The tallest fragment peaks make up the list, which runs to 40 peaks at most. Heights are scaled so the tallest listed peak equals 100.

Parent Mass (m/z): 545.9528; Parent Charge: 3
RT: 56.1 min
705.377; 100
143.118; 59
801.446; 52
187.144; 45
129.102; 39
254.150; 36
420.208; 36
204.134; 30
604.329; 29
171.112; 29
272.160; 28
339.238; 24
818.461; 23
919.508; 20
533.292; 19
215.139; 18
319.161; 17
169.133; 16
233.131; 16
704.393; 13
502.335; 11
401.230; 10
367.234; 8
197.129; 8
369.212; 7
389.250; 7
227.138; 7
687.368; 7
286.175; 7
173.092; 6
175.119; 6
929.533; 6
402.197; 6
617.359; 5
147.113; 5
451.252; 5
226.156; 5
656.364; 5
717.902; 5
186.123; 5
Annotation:
| m/z | ion |
|---|---|
| 175.119 | y1 |
| 186.123 | y3-H2O++ |
| 197.129 | b2-CH4SO |
| 233.131 | a2 |
| 389.250 | y3 |
| 401.230 | y7++ |
| 502.335 | y4 |
| 617.359 | y5 |
| 687.368 | y6-NH3 |
| 704.393 | y6 |
| 801.446 | y7 |
| 929.533 | y8 |
Plausible peptides:
  M[+15.9949]LEM[+15.9949]GLKPSDILTR | confident, 99%
Molecular formula: C69H122N18O23S2 | Calculated mass: 1634.8372 Da | Matched intensity: 19% | Bond coverage: 7 of 13 | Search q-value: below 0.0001 | Protein match: Dihydroxy-acid dehydratase (ilvD, Q8DRT7) | Residues: 248-261 | Taxon: Streptococcus mutans | Neutral mass: 1634.837 Da | Stretches of unproven order: M1-L6, L12-T13
Looks chimeric with: GLTITAITDGK, 2+, precursor 545.31. Ions: y1 147.113, b2 171.112, y2 204.134, b3 272.160, y3 319.161, y4 420.208, y5 533.292, y6 604.329, y7 705.377, y8 818.461, y9 919.508

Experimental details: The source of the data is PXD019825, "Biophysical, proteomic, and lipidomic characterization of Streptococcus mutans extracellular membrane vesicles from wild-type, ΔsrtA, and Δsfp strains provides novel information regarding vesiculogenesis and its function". The biological material was derived from Streptococcus mutans serotype C. Experimental condition: material: cytoplasmic membrane; medium: Terleckyj defined medium; genotype: wild type. Proteins were cut into peptides with trypsin. The spectra were recorded on Q Exactive HF.